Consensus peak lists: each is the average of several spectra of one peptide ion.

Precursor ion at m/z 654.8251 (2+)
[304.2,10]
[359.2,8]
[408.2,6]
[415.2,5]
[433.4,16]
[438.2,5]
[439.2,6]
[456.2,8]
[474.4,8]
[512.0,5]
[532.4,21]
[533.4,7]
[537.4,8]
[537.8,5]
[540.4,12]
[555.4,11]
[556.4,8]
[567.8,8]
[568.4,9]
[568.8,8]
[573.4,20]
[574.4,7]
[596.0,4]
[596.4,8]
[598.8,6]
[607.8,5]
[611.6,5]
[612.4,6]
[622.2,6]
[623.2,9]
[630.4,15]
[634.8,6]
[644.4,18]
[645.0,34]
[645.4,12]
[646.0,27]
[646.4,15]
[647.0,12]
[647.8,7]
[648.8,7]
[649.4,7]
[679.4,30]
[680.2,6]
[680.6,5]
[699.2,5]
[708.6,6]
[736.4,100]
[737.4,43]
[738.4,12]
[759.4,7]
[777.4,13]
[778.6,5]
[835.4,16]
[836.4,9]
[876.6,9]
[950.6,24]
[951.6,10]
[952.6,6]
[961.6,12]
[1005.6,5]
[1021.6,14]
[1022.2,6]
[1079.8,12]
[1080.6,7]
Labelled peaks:
y2 +ER: 304.2
y3 +E: 433.4
y4 +V: 532.4
y5 +F: 679.4
y6 +G: 736.4
y7 +V: 835.4
y8 +D: 950.6
y9 +A: 1021.6
y10^2+ +L: 567.8
b4: 359.2
b5 +D: 474.4
b6 +V: 573.4
b7 +G: 630.4
b8 +F: 777.4
b9 +V: 876.6
b10 +E: 1005.6
y3-H2O: 415.2
b5-H2O: 456.2
b6-H2O: 555.4
b7-H2O: 612.4
b8-H2O: 759.4
y4 isotope: 533.4
b6 isotope: 574.4
y6 isotope: 737.4
b8 isotope: 778.6
y7 isotope: 836.4
y8 isotope: 951.6
Peptide: SSLADVGFVEER
Estimated confidence: confident, 99%
Other candidates: none
Modified residues: none
Explained intensity: 57%
Backbone bonds with an ion: 9 of 11

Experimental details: This sample is of Danio rerio origin. Fragment ions were generated by CID. Fragment masses are of low resolution, good to about 0.5 m/z.